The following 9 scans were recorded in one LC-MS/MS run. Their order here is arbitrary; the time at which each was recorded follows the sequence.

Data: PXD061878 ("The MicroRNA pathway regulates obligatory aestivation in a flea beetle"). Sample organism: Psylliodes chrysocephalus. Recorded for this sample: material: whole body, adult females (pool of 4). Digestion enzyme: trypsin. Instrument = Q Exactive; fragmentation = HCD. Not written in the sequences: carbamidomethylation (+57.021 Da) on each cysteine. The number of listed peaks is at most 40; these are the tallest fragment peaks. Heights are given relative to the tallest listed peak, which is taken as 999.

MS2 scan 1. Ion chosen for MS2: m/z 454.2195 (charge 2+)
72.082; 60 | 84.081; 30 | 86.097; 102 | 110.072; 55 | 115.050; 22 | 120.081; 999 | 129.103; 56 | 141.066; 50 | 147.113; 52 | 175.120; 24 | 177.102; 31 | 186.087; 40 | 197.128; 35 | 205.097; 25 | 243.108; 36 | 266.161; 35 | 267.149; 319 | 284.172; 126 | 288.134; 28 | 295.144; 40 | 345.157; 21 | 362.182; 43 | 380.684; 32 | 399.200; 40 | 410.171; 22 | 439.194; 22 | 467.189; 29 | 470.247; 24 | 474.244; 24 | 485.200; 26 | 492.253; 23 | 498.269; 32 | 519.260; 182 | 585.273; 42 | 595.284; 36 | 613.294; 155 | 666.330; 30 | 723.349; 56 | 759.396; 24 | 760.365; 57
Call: FFDVDHK
Confidence: very strong, 99%
Marked peaks: 147.113 is y1+, 284.172 is y2+, 399.200 is y3+, 498.269 is y4+, 613.294 is y5+, 760.365 is y6+, 380.684 is y6++, 295.144 is b2+, 410.171 is b3+, 129.103 is y1-H2O+, 266.161 is y2-H2O+, 595.284 is y5-H2O+, 267.149 is a2+, 467.189 is int(DVDH), 72.082 is imm. V, 84.081 is imm. K-NH3, 110.072 is imm. H, 120.081 is imm. F
tR = 21.1 min

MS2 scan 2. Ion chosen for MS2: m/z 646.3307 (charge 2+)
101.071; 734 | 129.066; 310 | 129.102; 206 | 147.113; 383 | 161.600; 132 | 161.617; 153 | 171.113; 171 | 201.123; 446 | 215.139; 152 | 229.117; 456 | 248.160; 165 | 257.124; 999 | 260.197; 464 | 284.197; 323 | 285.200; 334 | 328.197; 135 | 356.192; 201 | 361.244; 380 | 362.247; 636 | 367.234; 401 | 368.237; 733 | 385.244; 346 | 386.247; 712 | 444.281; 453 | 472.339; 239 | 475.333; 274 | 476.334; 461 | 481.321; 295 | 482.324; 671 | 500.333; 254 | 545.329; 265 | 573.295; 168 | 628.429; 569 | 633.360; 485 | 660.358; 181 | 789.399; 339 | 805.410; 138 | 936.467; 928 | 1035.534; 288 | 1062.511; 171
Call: GAQVFEDTPVTK
Confidence: very strong, 99%
Marked peaks: 147.113 is y1+, 248.160 is y2+, 444.281 is y4+, 545.329 is y5+, 660.358 is y6+, 789.399 is y7+, 936.467 is y8+, 1035.534 is y9+, 129.066 is b2+, 257.124 is b3+, 356.192 is b4+, 129.102 is y1-H2O+, 573.295 is y10-H2O++, 101.071 is a2+, 328.197 is a4+
tR = 28.8 min

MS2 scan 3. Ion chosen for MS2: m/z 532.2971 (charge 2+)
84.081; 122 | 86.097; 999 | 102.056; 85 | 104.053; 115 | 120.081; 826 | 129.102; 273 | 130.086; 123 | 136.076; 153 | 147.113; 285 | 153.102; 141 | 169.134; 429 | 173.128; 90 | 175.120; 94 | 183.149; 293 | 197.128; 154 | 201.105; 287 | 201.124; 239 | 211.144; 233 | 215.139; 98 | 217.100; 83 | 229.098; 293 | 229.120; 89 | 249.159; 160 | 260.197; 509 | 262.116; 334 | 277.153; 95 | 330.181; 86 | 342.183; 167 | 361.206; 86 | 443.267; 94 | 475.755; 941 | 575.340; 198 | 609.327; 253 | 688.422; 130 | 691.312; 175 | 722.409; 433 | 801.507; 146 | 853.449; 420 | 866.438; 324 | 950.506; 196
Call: LPMISFDLK
Confidence: very strong, 99%
Marked peaks: 147.113 is y1+, 260.197 is y2+, 609.327 is y5+, 722.409 is y6+, 853.449 is y7+, 950.506 is y8+, 475.755 is y8++, 211.144 is b2+, 342.183 is b3+, 129.102 is y1-H2O+, 130.086 is y1-NH3+, 183.149 is a2+, 173.128 is int(IS-CO), 201.124 is int(IS), 229.120 is int(DL), 691.312 is int(PMISFD), 84.081 is imm. K-NH3, 86.097 is imm. L/I, 104.053 is imm. M, 120.081 is imm. F
tR = 62.8 min

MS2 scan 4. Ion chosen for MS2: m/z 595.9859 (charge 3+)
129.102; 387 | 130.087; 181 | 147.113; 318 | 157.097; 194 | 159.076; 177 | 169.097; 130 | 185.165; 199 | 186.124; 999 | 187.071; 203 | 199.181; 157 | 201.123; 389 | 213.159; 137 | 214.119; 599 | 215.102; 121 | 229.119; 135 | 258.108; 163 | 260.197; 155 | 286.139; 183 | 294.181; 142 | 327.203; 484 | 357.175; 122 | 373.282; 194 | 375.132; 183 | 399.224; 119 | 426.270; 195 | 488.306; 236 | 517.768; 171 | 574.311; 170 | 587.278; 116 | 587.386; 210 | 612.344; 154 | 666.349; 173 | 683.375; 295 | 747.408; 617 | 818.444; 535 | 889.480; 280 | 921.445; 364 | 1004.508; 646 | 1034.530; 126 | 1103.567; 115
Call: NVLVADAVDAACVDLLK
Confidence: very strong, 99%
Marked peaks: 147.113 is y1+, 260.197 is y2+, 373.282 is y3+, 488.306 is y4+, 747.408 is y6+, 818.444 is y7+, 889.480 is y8+, 1004.508 is y9+, 1103.567 is y10+, 214.119 is b2+, 327.203 is b3+, 426.270 is b4+, 683.375 is b7+, 129.102 is y1-H2O+, 130.087 is y1-NH3+, 666.349 is b7-NH3+, 186.124 is a2+, 159.076 is int(AD-CO), 185.165 is int(VL-CO), 187.071 is int(AD), 201.123 is int(DL-CO), 213.159 is int(VL), 215.102 is int(VD), 229.119 is int(DL), 258.108 is int(ADA), 286.139 is int(VAD), 357.175 is int(VADA), 375.132 is int(CVD), 399.224 is int(LVAD)
tR = 73.0 min

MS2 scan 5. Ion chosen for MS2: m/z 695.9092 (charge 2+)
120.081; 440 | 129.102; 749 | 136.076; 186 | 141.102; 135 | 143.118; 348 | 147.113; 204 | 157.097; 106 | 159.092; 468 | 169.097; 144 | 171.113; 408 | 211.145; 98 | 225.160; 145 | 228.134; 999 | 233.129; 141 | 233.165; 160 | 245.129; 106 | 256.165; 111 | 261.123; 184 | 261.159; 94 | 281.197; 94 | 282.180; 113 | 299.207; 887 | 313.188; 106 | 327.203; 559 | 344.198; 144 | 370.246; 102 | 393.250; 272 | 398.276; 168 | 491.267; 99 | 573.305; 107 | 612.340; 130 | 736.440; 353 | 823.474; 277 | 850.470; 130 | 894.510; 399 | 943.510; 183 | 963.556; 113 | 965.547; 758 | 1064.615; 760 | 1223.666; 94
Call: GLGVVAASPFVFVK
Confidence: very strong, 99%
Marked peaks: 147.113 is y1+, 393.250 is y3+, 736.440 is y6+, 823.474 is y7+, 894.510 is y8+, 965.547 is y9+, 1064.615 is y10+, 171.113 is b2+, 228.134 is b3+, 327.203 is b4+, 129.102 is y1-H2O+, 143.118 is a2+, 299.207 is a4+, 157.097 is int(GV), 245.129 is int(PF), 256.165 is int(GVV), 344.198 is int(PFV), 491.267 is int(PFVF), 120.081 is imm. F
tR = 69.0 min

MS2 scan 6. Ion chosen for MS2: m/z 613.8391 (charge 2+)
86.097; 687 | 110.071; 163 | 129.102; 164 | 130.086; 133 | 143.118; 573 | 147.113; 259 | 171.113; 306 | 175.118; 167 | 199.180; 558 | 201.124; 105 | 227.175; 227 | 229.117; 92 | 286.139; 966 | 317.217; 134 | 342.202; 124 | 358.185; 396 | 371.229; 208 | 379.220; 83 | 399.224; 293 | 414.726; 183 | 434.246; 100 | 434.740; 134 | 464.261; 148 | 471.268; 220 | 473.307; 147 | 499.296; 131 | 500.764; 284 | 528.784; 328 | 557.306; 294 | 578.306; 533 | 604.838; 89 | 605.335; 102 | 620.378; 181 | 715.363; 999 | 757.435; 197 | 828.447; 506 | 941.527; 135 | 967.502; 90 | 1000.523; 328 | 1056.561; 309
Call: AVDLLHNAAFR
Confidence: very strong, 99%
Marked peaks: 175.118 is y1+, 464.261 is y4+, 578.306 is y5+, 715.363 is y6+, 358.185 is y6++, 828.447 is y7+, 414.726 is y7++, 941.527 is y8+, 471.268 is y8++, 1056.561 is y9+, 528.784 is y9++, 171.113 is b2+, 286.139 is b3+, 399.224 is b4+, 143.118 is a2+, 371.229 is a4+, 604.838 is prec-H2O++, 201.124 is int(DL-CO), 229.117 is int(DL), 86.097 is imm. L/I, 110.071 is imm. H, 605.335 is prec-H2O++ isotope
Probably co-isolated: LLDQHFGVGLK, charge 2, m/z 613.85; its peaks: 147.113 is y1+, 227.175 is b2+, 317.217 is y3+, 342.202 is b3+, 473.307 is y5+, 620.378 is y6+, 757.435 is y7+, 967.502 is b9+, 1000.523 is y9+
tR = 35.1 min

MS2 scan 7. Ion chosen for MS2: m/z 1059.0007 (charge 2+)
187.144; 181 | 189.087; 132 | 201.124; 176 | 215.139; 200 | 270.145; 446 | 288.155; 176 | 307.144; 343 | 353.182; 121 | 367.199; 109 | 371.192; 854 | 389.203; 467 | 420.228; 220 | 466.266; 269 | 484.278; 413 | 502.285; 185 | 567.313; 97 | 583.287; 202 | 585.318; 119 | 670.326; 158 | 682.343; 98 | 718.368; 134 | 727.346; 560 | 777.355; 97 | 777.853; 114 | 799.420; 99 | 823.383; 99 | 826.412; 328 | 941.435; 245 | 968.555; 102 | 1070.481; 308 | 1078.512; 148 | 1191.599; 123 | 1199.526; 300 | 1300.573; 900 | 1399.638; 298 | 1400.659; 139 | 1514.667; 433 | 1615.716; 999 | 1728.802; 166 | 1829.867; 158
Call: TSVTITDVTEEDVGSYLCK
Confidence: very strong, 99%
Marked peaks: 307.144 is y2+, 420.228 is y3+, 583.287 is y4+, 670.326 is y5+, 727.346 is y6+, 826.412 is y7+, 941.435 is y8+, 1070.481 is y9+, 1199.526 is y10+, 1300.573 is y11+, 1399.638 is y12+, 1514.667 is y13+, 1615.716 is y14+, 1728.802 is y15+, 189.087 is b2+, 288.155 is b3+, 389.203 is b4+, 502.285 is b5+, 718.368 is b7+, 270.145 is b3-H2O+, 371.192 is b4-H2O+, 484.278 is b5-H2O+, 799.420 is b8-H2O+, 187.144 is int(TI-CO), 201.124 is int(VT), 215.139 is int(TI)
tR = 61.4 min

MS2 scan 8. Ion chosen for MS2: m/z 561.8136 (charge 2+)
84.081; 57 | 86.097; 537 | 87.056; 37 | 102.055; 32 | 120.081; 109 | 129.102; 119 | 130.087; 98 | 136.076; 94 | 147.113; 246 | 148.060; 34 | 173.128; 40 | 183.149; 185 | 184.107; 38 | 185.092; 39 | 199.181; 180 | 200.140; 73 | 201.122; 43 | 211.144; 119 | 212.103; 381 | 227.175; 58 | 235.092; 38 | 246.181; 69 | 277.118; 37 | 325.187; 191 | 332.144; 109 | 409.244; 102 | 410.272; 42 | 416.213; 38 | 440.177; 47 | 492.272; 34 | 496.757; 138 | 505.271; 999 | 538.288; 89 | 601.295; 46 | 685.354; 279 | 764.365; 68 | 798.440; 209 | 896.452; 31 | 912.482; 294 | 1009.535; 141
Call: LPNIFEYVK
Confidence: very strong, 99%
Marked peaks: 147.113 is y1+, 246.181 is y2+, 409.244 is y3+, 538.288 is y4+, 685.354 is y5+, 798.440 is y6+, 912.482 is y7+, 1009.535 is y8+, 505.271 is y8++, 211.144 is b2+, 325.187 is b3+, 129.102 is y1-H2O+, 130.087 is y1-NH3+, 496.757 is y8-NH3++, 183.149 is a2+, 184.107 is int(PN-CO), 212.103 is int(PN), 277.118 is int(FE), 601.295 is int(PNIFE), 764.365 is int(PNIFEY), 84.081 is imm. K-NH3, 86.097 is imm. L/I, 87.056 is imm. N, 102.055 is imm. E, 120.081 is imm. F, 136.076 is imm. Y
tR = 62.2 min

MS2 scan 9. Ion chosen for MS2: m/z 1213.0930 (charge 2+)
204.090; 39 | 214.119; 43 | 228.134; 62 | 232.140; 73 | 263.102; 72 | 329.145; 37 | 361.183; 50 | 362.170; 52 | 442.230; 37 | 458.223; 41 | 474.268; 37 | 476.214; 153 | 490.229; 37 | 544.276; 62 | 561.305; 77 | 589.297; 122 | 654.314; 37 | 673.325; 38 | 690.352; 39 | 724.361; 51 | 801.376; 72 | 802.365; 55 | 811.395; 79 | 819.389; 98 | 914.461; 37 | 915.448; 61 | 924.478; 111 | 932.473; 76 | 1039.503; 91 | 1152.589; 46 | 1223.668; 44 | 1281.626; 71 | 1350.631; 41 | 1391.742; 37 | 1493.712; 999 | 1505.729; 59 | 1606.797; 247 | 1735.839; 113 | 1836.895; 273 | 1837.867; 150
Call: FDVNITELPDEIDLSSYIEGR
Confidence: very strong, 99%
Marked peaks: 232.140 is y2+, 361.183 is y3+, 474.268 is y4+, 724.361 is y6+, 811.395 is y7+, 924.478 is y8+, 1039.503 is y9+, 1152.589 is y10+, 1281.626 is y11+, 1493.712 is y13+, 1606.797 is y14+, 1735.839 is y15+, 1836.895 is y16+, 263.102 is b2+, 362.170 is b3+, 476.214 is b4+, 589.297 is b5+, 690.352 is b6+, 819.389 is b7+, 932.473 is b8+, 673.325 is b6-NH3+, 801.376 is b7-H2O+, 802.365 is b7-NH3+, 914.461 is b8-H2O+, 915.448 is b8-NH3+, 561.305 is a5+, 214.119 is int(VN), 228.134 is int(NI), 329.145 is int(DVN), 442.230 is int(DVNI), 458.223 is int(NITE)
tR = 85.7 min